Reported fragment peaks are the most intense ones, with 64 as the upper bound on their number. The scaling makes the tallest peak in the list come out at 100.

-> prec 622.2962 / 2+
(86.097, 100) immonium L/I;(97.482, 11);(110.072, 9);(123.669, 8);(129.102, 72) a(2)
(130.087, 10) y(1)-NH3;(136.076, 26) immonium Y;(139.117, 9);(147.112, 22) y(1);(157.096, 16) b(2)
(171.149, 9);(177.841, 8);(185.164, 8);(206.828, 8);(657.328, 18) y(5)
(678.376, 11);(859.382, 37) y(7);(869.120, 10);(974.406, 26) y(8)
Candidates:
1) GVLDSDFAYEK | near certain
Modifications: none; Precursor mass error: +0.8 ppm; Intensity explained: 78%; Bonds covered: 5 of 10; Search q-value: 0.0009; Measured neutral mass: 1242.578 Da; Order not shown by the fragments: G1-V2, S5-D6, F7-E10

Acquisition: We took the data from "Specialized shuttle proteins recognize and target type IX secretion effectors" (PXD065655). The sample is from Flavobacterium johnsoniae. Protein digestion was performed with trypsin. MS instrument: Q Exactive Plus. Fragment m/z values are singly charged equivalents where a charge could be assigned, and as recorded otherwise.